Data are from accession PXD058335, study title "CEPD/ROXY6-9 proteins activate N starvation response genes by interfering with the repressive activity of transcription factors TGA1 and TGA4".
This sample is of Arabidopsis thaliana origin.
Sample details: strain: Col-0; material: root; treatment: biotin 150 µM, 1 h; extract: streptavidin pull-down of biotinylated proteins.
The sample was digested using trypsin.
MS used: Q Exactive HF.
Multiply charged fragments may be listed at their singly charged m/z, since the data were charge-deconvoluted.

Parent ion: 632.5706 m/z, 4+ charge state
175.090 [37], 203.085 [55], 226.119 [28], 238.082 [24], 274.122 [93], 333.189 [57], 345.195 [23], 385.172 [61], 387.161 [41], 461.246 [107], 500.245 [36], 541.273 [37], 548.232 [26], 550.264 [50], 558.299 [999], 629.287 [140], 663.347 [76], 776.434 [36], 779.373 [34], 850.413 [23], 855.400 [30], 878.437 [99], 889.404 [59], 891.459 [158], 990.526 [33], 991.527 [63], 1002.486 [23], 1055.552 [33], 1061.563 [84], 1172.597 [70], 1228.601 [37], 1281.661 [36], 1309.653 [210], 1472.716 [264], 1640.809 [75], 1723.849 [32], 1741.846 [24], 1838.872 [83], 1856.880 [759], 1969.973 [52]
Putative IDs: {"RDDLEPYIGLHYPATDIPQASR": "very strong"}
Precursor mass error: +1.2 ppm | Explained intensity: 77% | Cleavages seen: 14 of 21 | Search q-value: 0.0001 | Order not fixed by the main ion series: R1-D3, P6-Y7, G9-L10, P13-A14, A20-R22
Fragment assignments: {"333.189": "y3", "461.246": "y4", "558.299": "y5", "1055.552": "y10", "387.161": "b3", "500.245": "b4", "629.287": "b5", "889.404": "b7", "1002.486": "b8", "1172.597": "b10", "1309.653": "b11", "1472.716": "b12", "1640.809": "b14", "1741.846": "b15", "1856.880": "b16", "1969.973": "b17", "541.273": "y5-NH3", "1723.849": "b15-H2O", "1838.872": "b16-H2O", "1281.661": "a11", "226.119": "internal-PQ", "385.172": "internal-PATD"}